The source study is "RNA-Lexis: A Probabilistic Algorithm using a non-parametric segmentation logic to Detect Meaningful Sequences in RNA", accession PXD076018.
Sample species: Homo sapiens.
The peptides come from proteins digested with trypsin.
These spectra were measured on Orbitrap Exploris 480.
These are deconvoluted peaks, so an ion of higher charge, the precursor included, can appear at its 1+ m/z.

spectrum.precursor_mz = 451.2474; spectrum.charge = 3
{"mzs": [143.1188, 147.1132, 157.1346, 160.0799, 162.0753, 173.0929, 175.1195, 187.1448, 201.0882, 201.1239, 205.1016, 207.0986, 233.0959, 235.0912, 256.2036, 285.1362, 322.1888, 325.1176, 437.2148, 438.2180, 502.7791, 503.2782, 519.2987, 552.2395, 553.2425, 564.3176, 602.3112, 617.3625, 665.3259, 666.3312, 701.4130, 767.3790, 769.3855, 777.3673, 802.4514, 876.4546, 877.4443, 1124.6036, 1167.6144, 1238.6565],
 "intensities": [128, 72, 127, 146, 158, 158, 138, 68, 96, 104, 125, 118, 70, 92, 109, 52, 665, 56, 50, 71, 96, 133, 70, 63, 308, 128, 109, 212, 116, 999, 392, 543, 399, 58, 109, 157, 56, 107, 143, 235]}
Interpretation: LAYKDLEIQMK - 90%
Modifications: none
Molecular formula: C61H102N14O18S
Monoisotopic mass: 1350.7217 Da
Precursor error: -1.0 ppm
Explained intensity: 13%
Backbone bonds with an ion: 6 of 10
Source protein: ADP-ribosylation factor GTPase-activating protein 3 (ARFGAP3, Q9NP61)
Annotation: y(1)+ 147.1132, y(4)+ 519.2987, y(7)+ 876.4546, y(8)++ 502.7791, y(9)+ 1167.6144, y(10)+ 1238.6565, a(2)+ 157.1346